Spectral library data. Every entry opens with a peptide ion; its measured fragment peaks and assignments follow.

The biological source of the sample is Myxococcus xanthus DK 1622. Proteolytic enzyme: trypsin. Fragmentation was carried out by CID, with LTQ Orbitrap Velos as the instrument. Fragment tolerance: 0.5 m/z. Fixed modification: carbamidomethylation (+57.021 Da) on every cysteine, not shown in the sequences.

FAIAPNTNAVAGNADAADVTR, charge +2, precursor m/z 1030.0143
332.45 5;
375.32 9 [y3];
403.31 5 [b4];
490.23 8 [y4];
563.20 5;
564.41 5;
632.33 11 [y6];
633.35 7;
651.36 5;
691.42 6;
700.45 4;
747.42 11 [y7];
748.57 6 [y7+i];
813.61 5;
818.39 13 [y8];
819.75 12;
820.67 11;
829.13 100 [y17^2];
846.35 4;
855.36 4 [y18-H2O^2];
856.35 7;
864.64 63 [y18^2];
883.45 6 [b9-NH3];
884.45 8;
900.51 9 [b9];
921.00 11 [y19^2];
933.35 5;
981.61 4 [b10-H2O];
982.38 16;
985.51 10;
986.54 13;
987.61 8;
989.45 57 [y10];
990.40 13 [y10+i];
999.59 21 [b10];
1000.66 8 [b10+i];
1011.49 9;
1012.45 21;
1013.36 20;
1053.70 4;
1060.52 67 [y11];
1061.45 26 [y11+i];
1062.52 9;
1070.65 10 [b11];
1159.56 25 [y12];
1160.55 15 [y12+i];
1212.55 5 [y13-H2O];
1213.32 5;
1230.58 11 [y13];
1232.21 4;
1242.67 4;
1312.68 6 [b14];
1344.63 14 [y14];
1345.82 5 [y14+i];
1427.67 7;
1569.72 7 [b17];
1570.89 4 [b17+i];
1640.01 5;
1656.72 39 [y17];
1657.83 41 [y17+i];
1659.06 5;
1685.67 6;
1727.79 5 [y18];
1728.71 7
Posterior probability: 99%

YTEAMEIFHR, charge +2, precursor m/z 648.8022
312.15 12 [y2];
329.36 11;
355.14 15;
417.26 12;
418.16 9;
422.22 11;
459.29 21 [y3];
462.27 13;
465.21 7 [b4];
469.33 8;
474.27 8;
501.22 9;
502.12 9;
502.89 26;
507.70 10;
511.32 8;
516.60 15;
517.31 8;
518.57 7;
519.98 30;
540.58 8;
542.20 7;
547.31 11;
554.21 8;
568.28 7 [a5];
570.27 10;
571.40 7;
572.30 22 [y4];
573.34 8 [y4+i];
596.29 9 [b5];
597.30 12;
604.40 7;
605.25 32;
612.35 8;
613.38 10;
614.33 12;
615.25 15;
618.59 18;
620.32 7;
626.52 8;
630.37 45;
631.35 100;
632.33 70;
639.04 19;
639.82 21 [parent-H2O^2];
640.59 8;
701.39 23 [y5];
702.40 7 [y5+i];
707.15 9;
748.37 13;
749.38 12;
832.48 31 [y6];
833.51 17 [y6+i];
863.49 9;
864.35 8;
865.39 7;
888.80 8;
903.49 25 [y7];
935.61 8;
1032.55 15 [y8];
1033.47 12 [y8+i];
1034.50 12;
1035.55 24;
1123.65 8
Posterior probability: 99%